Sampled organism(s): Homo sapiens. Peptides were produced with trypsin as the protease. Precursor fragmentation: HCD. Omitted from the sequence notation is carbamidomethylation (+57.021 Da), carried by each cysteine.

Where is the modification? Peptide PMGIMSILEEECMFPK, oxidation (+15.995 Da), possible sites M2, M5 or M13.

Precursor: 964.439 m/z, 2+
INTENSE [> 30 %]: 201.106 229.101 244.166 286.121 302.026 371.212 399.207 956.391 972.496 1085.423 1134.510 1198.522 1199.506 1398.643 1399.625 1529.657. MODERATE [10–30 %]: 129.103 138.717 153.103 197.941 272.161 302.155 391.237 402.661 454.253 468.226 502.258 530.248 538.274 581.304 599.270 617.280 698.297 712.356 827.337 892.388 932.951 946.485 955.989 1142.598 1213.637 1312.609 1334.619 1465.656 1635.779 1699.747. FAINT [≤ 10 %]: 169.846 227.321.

Putting the modification on M13 matches y8 at 1085.423, y9 at 1198.522 and y11 at 1398.643; putting it on M5 does not. ion(s): b3 at 286.121, b4 at 399.207 and y9 at 1198.522 | fits: M13 | does not fit: M2. Answer: M13 (PMGIMSILEEECM[+15.9949]FPK).

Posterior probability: 0.99
Peak assignments: y1-H2O = 129.103 | a2 = 201.106 | b2 = 229.101 | y2 = 244.166 | b3 = 286.121 | int(MGI) = 302.155 | a4 = 371.212 | y3 = 391.237 | b4 = 399.207 | b5 = 530.248 | y4 = 538.274 | b6-H2O = 599.270 | b6 = 617.280 | y5 = 698.297 | b7-H2O = 712.356 | y6 = 827.337 | y7-CH4SO = 892.388 | y7 = 956.391 | b9 = 972.496 | y8 = 1085.423 | y9-CH4SO = 1134.510 | y9 = 1198.522 | y11 = 1398.643 | y12 = 1529.657 | y14-CH4SO = 1635.779 | y14 = 1699.747